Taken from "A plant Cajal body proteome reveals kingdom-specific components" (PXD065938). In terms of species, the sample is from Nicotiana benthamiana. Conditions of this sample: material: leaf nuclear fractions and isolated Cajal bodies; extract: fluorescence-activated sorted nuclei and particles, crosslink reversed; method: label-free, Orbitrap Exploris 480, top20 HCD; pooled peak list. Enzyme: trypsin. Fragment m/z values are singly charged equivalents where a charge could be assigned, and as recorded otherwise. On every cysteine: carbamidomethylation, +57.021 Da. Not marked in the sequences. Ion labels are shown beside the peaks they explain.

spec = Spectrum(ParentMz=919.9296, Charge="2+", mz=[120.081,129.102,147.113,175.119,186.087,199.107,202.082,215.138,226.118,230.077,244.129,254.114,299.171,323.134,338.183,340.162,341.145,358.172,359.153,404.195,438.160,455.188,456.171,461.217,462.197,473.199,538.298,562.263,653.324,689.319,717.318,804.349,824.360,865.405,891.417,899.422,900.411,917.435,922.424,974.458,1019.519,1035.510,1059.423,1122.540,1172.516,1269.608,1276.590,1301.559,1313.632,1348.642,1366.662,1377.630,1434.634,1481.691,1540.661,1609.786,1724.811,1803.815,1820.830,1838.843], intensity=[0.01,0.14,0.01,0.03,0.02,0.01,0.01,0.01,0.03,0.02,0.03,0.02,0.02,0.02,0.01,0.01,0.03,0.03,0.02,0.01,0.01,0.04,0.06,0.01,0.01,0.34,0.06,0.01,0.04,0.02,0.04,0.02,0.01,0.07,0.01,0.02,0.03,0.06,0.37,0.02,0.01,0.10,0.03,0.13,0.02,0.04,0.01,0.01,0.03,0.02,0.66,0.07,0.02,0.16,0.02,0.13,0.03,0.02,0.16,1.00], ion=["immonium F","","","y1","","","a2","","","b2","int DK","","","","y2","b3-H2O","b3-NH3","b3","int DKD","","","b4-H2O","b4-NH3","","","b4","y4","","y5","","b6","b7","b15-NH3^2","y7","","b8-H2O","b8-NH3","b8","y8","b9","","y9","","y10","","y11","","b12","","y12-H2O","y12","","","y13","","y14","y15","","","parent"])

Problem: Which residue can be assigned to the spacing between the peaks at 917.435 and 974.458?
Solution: Here the gap is 57.023, a match for glycine (G) with its residue mass of 57.021.

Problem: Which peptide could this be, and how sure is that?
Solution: NDKDPFSIGPDDTVYR - confident